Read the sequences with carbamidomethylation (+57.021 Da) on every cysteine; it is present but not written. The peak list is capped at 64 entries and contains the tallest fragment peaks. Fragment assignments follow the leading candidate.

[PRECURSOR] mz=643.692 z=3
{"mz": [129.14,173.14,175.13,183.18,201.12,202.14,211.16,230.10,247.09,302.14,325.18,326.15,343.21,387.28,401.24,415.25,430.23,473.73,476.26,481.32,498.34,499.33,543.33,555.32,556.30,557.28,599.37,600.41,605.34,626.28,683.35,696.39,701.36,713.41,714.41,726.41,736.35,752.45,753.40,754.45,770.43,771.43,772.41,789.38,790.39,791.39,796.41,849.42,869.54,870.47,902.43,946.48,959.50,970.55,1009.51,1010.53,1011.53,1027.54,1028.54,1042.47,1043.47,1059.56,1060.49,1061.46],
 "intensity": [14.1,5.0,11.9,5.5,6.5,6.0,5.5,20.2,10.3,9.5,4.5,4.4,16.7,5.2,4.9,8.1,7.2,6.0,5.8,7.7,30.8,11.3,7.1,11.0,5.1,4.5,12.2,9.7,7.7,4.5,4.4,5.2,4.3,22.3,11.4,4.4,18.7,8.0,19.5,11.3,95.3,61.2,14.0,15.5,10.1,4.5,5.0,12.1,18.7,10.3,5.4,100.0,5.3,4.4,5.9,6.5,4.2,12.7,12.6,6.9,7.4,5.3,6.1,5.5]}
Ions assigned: 175.13 (y1 +R), 401.24 (y3 +LI), 201.12 (y3++), 498.34 (y4 +P), 599.37 (y5 +T), 713.41 (y6 +N), 770.43 (y7 +G), 869.54 (y8 +V), 970.55 (y9 +T), 1027.54 (y10 +G), 247.09 (b2 +MD), 789.38 (b7), 902.43 (b8 +I), 959.50 (b9 +G), 1060.49 (b10 +T), 481.32 (y4-NH3), 696.39 (y6-NH3), 752.45 (y7-H2O), 753.40 (y7-NH3), 1010.53 (y10-NH3), 1042.47 (b10-H2O), 1043.47 (b10-NH3), 499.33 (y4 isotope), 714.41 (y6 isotope), 754.45 (y7-NH3 isotope), 771.43 (y7 isotope), 790.39 (b7 isotope), 870.47 (y8 isotope), 1011.53 (y10-NH3 isotope)
Interpretation: MDIKPGFIGTVGNTPLIR
Reliability: 99%
Other contenders: none close
Modifications: none | Chemical formula: C87H145N23O24S | Explained intensity: 55% | Backbone bonds with an ion: 11 of 17 | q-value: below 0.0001 | Source protein: cysteine synthase (Tery_4742, Q10VM5) | Protein positions: 1-18 | Neutral mass: 1928.054 Da

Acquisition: In terms of species, the sample is from Trichodesmium erythraeum IMS101. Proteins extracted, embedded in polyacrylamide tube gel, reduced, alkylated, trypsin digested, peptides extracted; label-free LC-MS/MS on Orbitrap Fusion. Conditions of this sample: strain: IMS101. Digestion protease: trypsin. Source instrument: Orbitrap Fusion. The fragment scans are low resolution (about ±0.5 m/z).